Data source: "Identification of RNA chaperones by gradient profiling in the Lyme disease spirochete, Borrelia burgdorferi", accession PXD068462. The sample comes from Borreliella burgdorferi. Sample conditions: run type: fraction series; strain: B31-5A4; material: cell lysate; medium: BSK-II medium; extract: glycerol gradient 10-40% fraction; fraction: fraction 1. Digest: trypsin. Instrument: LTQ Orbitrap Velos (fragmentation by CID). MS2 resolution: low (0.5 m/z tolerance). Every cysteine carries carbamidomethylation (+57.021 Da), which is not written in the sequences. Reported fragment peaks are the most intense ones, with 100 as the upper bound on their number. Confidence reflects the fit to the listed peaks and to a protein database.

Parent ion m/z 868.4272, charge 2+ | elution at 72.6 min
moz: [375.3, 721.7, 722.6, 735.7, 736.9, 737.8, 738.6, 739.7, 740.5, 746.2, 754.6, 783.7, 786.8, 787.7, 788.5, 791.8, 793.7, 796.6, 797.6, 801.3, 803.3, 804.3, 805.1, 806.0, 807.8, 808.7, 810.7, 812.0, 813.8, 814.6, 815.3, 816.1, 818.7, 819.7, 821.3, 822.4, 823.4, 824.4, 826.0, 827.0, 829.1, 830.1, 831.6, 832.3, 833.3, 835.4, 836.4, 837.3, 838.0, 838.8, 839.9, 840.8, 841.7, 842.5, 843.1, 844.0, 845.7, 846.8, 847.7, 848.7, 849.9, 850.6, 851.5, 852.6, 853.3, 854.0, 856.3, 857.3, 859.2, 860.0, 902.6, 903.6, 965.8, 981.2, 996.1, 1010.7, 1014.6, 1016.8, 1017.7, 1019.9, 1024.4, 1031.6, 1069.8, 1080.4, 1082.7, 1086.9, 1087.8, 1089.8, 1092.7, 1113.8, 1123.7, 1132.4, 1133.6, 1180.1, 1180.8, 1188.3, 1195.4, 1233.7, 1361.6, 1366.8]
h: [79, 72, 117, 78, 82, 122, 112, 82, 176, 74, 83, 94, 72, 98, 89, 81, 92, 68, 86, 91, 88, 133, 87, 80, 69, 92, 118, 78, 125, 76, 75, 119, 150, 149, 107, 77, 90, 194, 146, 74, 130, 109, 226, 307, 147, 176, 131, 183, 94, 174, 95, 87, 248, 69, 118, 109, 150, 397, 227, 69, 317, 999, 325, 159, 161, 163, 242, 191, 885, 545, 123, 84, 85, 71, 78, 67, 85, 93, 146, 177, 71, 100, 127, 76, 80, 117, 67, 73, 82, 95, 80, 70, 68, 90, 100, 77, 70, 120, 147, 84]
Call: NFIQTTEGNLNEVEK [0.80]
Precursor neutral mass: 1734.840 Da
Fragment assignments:
y8 902.6
y9 1031.6
y10 1132.4
y11 1233.7
y12 or b12 1361.6
p-H2O++ 859.2
y8 M+1 903.6